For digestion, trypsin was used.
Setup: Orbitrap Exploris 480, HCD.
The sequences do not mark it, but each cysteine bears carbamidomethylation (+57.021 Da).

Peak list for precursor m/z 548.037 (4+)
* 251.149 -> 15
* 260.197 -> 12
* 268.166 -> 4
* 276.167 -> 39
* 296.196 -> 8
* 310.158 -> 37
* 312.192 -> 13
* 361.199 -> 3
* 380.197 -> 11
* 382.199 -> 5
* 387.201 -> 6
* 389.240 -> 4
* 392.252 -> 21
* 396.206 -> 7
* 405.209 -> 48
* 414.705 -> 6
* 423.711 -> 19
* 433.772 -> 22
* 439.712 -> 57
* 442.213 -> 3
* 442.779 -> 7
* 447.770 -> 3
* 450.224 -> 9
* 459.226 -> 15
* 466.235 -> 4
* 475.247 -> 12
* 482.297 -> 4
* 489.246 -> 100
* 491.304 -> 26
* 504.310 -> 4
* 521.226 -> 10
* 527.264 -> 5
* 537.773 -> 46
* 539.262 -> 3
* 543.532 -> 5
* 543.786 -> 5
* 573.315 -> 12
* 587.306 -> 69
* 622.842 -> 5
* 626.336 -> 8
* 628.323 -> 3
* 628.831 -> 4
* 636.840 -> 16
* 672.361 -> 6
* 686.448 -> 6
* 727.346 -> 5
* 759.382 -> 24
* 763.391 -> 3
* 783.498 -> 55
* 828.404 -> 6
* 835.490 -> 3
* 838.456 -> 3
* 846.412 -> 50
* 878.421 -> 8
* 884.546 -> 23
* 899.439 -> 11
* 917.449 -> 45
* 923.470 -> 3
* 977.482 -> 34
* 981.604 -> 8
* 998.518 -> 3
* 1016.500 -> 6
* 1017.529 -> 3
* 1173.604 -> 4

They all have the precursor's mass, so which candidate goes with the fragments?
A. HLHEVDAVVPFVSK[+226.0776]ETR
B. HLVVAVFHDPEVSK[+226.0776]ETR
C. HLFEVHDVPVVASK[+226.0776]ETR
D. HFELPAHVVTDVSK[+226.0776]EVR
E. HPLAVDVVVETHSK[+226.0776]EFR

Result: C, HLFEVHDVPVVASK[+226.0776]ETR.

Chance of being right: 90%
Peaks accounted for:
251.15,b2
276.17,y2
296.20,int. VPV
380.20,y4^2
382.20,b6^2
387.20,y3-18
405.21,y3
414.71,y5-18^2
423.71,y5^2
439.71,b7^2
442.21,int. SK[+226.0776]
450.22,y6-18^2
459.23,y6^2
489.25,b8^2
527.26,b4
537.77,b9^2
543.53,prec-18^4
543.79,prec-18^4+i
587.31,b10^2
626.34,b5
636.84,b11^2
672.36,b12^2
759.38,y4
763.39,b6
828.40,y5-18
846.41,y5
878.42,b7
899.44,y6-18
917.45,y6
977.48,b8
998.52,y7-18
1017.53,y16-18^2
1173.60,b10